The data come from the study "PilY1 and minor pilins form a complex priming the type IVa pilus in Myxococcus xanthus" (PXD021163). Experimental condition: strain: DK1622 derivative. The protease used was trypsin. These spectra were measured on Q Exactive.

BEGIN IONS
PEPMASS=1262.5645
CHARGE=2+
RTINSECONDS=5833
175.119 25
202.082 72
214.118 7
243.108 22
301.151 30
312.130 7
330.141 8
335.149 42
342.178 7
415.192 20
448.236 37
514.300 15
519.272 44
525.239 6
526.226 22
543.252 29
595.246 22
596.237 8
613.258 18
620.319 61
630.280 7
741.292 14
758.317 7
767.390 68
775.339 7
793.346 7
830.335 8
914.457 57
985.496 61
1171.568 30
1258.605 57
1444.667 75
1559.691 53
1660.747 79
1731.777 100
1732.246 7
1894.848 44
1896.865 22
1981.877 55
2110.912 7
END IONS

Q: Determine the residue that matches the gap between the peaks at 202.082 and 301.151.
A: With a residue mass of 99.068, valine (V) matches the gap of 99.069.

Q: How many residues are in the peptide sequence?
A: Its length is 22 residues.

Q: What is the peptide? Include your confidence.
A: SNVNQSYATDGESWAFFTALC[Carbamidomethyl]R
Estimated probability: 0.99
Could also be: none

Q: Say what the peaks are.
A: 175.119 = y(1), 202.082 = b(2), 214.118 = int(NV), 243.108 = int(NQ), 301.151 = b(3), 312.130 = int(NQS-H2O), 330.141 = int(NQS), 335.149 = y(2), 342.178 = int(VNQ), 415.192 = b(4), 448.236 = y(3), 519.272 = y(4), 525.239 = b(5)-H2O, 526.226 = b(5)-NH3, 543.252 = b(5), 613.258 = b(6)-NH3, 620.319 = y(5), 630.280 = b(6), 767.390 = y(6), 775.339 = b(7)-H2O, 793.346 = b(7), 914.457 = y(7), 985.496 = y(8), 1171.568 = y(9), 1258.605 = y(10), 1444.667 = y(12), 1559.691 = y(13), 1660.747 = y(14), 1731.777 = y(15), 1894.848 = y(16), 1981.877 = y(17)

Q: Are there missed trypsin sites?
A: It has none.

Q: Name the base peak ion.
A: m/z 1731.777 corresponds to y(15), i.e. the last 15 residues (ATDGESWAFFTALCR), charge 1+.